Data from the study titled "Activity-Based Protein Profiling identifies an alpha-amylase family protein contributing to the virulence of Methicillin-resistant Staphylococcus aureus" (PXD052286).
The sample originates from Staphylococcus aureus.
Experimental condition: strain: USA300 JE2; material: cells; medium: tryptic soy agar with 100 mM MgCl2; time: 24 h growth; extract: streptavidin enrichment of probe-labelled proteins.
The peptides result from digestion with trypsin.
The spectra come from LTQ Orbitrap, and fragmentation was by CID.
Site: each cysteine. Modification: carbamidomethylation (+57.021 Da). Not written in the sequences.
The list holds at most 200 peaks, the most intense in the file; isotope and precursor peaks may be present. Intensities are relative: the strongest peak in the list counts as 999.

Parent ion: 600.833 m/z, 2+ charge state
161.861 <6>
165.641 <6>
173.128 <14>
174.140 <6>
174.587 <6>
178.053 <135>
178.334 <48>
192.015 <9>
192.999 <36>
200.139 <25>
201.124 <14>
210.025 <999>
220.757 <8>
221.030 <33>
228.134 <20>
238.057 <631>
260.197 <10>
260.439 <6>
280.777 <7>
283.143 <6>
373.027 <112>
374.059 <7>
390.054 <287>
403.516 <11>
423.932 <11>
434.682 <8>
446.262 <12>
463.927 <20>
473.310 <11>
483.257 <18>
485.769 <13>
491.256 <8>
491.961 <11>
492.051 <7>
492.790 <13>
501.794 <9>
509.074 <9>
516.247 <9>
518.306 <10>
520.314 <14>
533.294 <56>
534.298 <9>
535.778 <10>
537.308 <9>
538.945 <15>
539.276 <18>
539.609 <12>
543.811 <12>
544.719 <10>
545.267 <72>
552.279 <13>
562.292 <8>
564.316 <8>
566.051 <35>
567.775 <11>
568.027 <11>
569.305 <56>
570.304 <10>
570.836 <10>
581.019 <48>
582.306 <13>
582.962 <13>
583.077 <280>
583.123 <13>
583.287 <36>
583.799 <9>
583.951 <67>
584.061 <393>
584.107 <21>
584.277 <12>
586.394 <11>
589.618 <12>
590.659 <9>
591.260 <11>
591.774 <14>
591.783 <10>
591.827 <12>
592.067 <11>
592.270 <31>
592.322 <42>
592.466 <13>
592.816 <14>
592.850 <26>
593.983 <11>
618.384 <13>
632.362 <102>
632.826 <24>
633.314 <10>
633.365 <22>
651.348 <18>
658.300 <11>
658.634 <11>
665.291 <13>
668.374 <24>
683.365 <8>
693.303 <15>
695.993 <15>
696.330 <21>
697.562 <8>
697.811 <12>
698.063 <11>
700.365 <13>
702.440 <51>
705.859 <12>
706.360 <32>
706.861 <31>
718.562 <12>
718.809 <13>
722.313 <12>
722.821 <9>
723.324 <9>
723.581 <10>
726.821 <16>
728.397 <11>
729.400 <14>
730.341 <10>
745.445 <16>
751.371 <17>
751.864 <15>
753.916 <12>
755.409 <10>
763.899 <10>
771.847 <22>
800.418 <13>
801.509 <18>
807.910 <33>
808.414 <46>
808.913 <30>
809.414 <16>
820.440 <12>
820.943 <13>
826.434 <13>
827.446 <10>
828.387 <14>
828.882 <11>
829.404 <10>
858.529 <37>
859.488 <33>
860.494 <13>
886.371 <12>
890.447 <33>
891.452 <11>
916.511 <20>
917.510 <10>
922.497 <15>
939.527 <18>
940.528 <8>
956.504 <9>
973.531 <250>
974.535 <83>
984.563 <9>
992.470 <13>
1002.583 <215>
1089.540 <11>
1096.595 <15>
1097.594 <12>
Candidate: NINNIVSAIDK (highly likely, 90%)
Formula: C51H89N15O18
Precursor neutral mass: 1199.651 Da
Peaks accounted for: 446.262 y4, 533.294 y5 +S, 632.362 y6 +V, 745.445 y7 +I, 859.488 y8 +N, 973.531 y9 +N, 543.811 y10++ +I, 228.134 b2 +NI, 569.305 b5 +NNI, 668.374 b6 +V, 755.409 b7 +S, 939.527 b9 +AI, 956.504 y9-NH3, 552.279 b5-NH3, 651.348 b6-NH3, 922.497 b9-NH3, 200.139 a2, 591.827 precursor-H2O++, 592.322 precursor-NH3++, 534.298 y5 iso1, 570.304 b5 iso1, 633.365 y6 iso1, 860.494 y8 iso1, 940.528 b9 iso1, 974.535 y9 iso1